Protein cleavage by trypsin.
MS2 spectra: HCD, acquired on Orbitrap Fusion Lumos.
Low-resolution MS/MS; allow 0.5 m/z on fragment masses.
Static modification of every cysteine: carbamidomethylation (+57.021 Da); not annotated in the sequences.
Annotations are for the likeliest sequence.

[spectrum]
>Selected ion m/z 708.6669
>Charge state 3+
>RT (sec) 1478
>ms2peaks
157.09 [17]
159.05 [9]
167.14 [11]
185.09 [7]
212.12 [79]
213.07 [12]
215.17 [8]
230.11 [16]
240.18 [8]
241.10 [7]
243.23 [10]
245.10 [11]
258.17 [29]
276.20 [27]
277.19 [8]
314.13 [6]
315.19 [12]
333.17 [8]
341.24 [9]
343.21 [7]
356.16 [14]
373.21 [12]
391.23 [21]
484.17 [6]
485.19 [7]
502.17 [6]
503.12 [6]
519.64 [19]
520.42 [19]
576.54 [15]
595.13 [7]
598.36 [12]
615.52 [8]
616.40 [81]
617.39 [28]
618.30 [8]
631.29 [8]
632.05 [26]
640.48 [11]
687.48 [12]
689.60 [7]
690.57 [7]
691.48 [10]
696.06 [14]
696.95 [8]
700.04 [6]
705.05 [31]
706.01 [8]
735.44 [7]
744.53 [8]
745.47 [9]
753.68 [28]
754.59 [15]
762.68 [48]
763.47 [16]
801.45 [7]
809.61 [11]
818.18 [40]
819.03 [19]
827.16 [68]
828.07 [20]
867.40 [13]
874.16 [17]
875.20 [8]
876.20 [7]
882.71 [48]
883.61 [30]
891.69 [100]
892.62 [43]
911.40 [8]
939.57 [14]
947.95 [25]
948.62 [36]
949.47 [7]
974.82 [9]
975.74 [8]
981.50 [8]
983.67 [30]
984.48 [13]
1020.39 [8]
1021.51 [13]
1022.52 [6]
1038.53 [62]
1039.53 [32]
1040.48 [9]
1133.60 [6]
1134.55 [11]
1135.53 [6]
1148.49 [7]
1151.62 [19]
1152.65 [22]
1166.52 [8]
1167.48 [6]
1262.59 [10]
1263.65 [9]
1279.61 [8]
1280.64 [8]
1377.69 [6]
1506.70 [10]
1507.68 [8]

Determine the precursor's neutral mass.
The calculation (m/z − 1.00728) × 3 returns 2122.979 Da.

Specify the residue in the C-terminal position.
Lysine, K.

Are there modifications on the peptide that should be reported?
No reportable modification.

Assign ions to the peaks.
b(2) 159.05
b(3)-H2O 212.12
b(3) 230.11
y(2)-H2O 258.17
y(2) 276.20
b(4) 343.21
y(3)-H2O 373.21
y(3) 391.23
y(10)++ 576.54
y(5)-H2O 598.36
y(5) 616.40
y(5) M+1 617.39
y(11)++ 640.48
y(12)-H2O++ 696.06
y(12)++ 705.05
y(6)-H2O 735.44
y(13)++ 762.68
y(14)++ 827.16
y(7) or b(16)++ 867.40
y(15)++ 891.69
y(16)++ 947.95
y(8) 981.50
y(17)++ 983.67
y(9)-NH3 1021.51
y(9)-NH3 M+1 1022.52
y(9) 1038.53
y(9) M+1 1039.53
y(10)-H2O 1133.60
y(10)-NH3 1134.55
y(10)-NH3 M+1 1135.53
y(10) 1151.62
y(11) 1279.61
y(11) M+1 1280.64
y(13)-NH3 1506.70
y(13)-NH3 M+1 1507.68

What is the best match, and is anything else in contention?
1. GTALEEDEQLGNNHPKDEK (prob. 0.99)